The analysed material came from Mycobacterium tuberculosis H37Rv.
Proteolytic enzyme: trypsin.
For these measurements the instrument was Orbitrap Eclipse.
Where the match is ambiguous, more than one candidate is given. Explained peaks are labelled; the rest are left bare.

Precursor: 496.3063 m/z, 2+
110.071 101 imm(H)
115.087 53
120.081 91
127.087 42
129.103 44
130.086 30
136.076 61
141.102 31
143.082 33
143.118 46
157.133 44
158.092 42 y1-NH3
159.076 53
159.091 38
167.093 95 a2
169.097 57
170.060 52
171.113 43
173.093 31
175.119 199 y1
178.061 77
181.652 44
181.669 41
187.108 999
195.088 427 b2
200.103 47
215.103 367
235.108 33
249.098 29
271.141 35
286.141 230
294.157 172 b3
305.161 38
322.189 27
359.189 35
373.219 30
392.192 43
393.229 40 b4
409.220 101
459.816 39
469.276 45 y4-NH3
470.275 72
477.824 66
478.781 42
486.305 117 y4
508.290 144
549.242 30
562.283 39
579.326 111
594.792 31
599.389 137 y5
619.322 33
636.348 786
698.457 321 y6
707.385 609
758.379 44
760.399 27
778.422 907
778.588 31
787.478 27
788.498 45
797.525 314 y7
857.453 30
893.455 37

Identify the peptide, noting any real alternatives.
GHVVLPLTR, probability 99%
Probably co-isolated: DVAAGAVSFR (2+, m/z 496.76): b2 215.103, b3 286.141, y2 322.189, y3 409.220, y4 508.290, y5 579.326, y6 636.348, y7 707.385, y8 778.422